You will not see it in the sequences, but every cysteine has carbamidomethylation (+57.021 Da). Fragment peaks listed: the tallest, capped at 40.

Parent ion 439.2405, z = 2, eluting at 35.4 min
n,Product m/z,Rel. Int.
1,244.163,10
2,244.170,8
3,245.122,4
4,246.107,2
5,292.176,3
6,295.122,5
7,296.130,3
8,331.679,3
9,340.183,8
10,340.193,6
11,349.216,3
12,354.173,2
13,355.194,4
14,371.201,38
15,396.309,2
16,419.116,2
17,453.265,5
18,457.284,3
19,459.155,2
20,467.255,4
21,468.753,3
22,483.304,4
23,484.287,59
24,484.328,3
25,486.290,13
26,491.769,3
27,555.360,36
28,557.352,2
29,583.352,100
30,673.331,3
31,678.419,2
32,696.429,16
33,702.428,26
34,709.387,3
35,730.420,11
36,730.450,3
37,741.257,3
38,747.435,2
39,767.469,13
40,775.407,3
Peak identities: {"371.201": "b3 +RVD", "484.287": "b4 +L", "583.352": "b5 +V", "730.420": "b6 +F", "354.173": "b3-NH3", "467.255": "b4-NH3", "555.360": "a5", "702.428": "a6"}
Call: RVDLVFE - leaning, 80%

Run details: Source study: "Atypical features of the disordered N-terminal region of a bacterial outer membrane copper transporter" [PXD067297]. organism=Caulobacter vibrioides NA1000. Sample conditions: strain: NA1000; medium: PYE. Peptides were produced with trypsin as the protease. Measurements were performed with timsTOF Pro as the instrument.